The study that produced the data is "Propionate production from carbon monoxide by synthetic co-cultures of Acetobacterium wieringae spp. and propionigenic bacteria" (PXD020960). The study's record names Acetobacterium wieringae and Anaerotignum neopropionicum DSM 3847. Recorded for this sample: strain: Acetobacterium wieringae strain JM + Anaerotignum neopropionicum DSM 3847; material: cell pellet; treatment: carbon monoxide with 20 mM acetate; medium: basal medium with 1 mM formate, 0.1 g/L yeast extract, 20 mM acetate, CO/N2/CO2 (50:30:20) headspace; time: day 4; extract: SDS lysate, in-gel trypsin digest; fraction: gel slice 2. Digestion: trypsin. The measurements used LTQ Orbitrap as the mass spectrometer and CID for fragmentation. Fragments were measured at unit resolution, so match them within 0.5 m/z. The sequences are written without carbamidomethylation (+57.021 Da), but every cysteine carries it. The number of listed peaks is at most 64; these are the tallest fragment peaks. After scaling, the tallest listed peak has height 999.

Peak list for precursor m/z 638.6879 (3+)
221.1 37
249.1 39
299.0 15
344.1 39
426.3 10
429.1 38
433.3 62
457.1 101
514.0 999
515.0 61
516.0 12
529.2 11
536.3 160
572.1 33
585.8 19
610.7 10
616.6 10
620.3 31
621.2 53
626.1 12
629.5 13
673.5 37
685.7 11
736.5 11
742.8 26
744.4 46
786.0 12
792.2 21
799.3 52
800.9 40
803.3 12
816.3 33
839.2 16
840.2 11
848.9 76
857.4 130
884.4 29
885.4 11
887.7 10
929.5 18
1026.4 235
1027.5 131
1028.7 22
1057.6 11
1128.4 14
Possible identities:
#1 SLLEEDKLELANELVAK, 99%
Calculated mass: 1913.0357 Da | Mass error: +3.2 ppm | Explained intensity: 16% | From protein: Phosphoglycerate kinase (pgk, A0ABY6HHH0) | Organism: Acetobacterium wieringae | Neutral mass: 1913.042 Da | Order not fixed by the main ion series: S1-L3, E4-E9, N12-E13, V15-A16
Annotated peaks:
* 857.4 = y8 or y15^2
* 621.2 = b11^2
* 799.3 = b14^2
* 744.4 = y7
* 800.9 = y14^2
* 429.1 = y8^2
* 673.5 = y6
* 884.4 = b16^2
* 742.8 = b13^2